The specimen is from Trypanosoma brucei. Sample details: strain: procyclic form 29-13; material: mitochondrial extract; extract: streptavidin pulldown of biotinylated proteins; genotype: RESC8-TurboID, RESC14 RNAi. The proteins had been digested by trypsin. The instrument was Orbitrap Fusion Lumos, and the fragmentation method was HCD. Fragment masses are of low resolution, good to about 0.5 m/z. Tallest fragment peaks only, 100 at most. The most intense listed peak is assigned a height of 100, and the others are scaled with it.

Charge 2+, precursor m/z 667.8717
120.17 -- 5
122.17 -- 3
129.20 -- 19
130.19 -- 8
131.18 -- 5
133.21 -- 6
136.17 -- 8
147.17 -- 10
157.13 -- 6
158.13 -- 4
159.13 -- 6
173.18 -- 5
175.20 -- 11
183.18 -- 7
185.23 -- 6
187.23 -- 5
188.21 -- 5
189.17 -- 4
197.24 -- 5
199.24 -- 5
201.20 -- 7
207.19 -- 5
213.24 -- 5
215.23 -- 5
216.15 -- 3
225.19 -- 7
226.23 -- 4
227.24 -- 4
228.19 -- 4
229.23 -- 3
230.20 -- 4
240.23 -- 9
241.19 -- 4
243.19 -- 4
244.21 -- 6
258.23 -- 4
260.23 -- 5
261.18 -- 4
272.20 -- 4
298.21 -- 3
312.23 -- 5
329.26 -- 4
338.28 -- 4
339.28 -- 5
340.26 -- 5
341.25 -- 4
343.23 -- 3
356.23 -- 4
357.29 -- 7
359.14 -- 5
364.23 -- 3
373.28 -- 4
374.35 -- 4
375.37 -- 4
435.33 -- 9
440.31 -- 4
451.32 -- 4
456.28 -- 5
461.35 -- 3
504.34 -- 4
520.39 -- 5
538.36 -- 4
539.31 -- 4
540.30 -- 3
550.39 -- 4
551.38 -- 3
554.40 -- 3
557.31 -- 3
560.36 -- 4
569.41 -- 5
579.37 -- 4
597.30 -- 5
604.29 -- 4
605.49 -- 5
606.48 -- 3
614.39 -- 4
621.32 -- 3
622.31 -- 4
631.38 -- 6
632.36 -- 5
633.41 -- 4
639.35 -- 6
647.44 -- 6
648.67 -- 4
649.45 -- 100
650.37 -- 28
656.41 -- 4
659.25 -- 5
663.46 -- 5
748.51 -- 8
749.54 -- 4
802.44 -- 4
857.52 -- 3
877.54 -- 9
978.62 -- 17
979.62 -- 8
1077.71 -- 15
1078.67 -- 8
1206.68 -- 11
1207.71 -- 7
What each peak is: 120.17 = immonium F | 157.13 = y1-H2O+ | 175.20 = y1+ | 230.20 = a2+ | 240.23 = b2-H2O+ | 258.23 = b2+ | 329.26 = a3+ | 339.28 = b3-H2O+ | 357.29 = b3+ | 435.33 = y3+ | 440.31 = b4-H2O+ | 550.39 = y4+ | 569.41 = b5-H2O+ | 649.45 = y5+ | 650.37 = y5+ iso1 | 748.51 = y6+ | 749.54 = y6+ iso1 | 877.54 = y7+ | 978.62 = y8+ | 979.62 = y8+ iso1 | 1077.71 = y9+ | 1078.67 = y9+ iso1 | 1206.68 = y10+ | 1207.71 = y10+ iso1
Possible peptides:
  KEVTEVVDFLR, 99%
Elemental formula: C60H99N15O19 | Mass error: +3.5 ppm | Intensity explained: 44% | Bond coverage: 9 of 10 | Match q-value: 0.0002 | Source protein: ATP-dependent zinc metallopeptidase, putative (Tb04.1D20.320, Q57Y25) | Protein positions: 320-330 | Protein's organism: Trypanosoma brucei | Neutral mass: 1333.729 Da